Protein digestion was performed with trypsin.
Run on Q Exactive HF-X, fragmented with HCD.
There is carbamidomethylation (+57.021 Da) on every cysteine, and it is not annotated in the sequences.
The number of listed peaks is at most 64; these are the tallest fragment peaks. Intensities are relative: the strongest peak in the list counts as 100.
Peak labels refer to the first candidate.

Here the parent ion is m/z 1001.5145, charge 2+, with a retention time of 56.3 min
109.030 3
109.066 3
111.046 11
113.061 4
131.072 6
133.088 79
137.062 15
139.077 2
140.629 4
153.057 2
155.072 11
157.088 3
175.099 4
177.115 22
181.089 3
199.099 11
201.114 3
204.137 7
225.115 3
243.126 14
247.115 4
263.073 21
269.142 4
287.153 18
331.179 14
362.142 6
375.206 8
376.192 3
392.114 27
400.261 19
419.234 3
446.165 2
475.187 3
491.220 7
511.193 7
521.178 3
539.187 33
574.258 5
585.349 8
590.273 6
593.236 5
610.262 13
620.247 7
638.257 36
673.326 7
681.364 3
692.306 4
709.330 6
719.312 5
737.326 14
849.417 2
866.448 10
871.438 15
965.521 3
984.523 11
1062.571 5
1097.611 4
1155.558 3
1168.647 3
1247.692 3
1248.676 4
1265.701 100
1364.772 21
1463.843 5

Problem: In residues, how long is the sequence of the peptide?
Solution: It has 19 residues.

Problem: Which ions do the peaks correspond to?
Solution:
ion	m/z
y2	204.137
b2	263.073
internal EFV	376.192
b3	392.114
y4	400.261
b4-CH4SO	475.187
internal DEFV	491.220
a4	511.193
b4-H2O	521.178
b4	539.187
b5-CH4SO	574.258
y6	585.349
a5	610.262
b5-H2O	620.247
b5	638.257
b6-CH4SO	673.326
a6	709.330
b6-H2O	719.312
b6	737.326
y9	871.438
y10	984.523
y11	1097.611
y12	1168.647
y13-H2O	1247.692
y13-NH3	1248.676
y13	1265.701
y14	1364.772
y15	1463.843

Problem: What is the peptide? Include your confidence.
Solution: M(ox)DEFVVPAIIGNDGQPVGK (prob. 0.99)

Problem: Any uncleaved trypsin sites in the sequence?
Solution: Count: 0.

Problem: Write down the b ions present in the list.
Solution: b2, b3, b4, b5 and b6.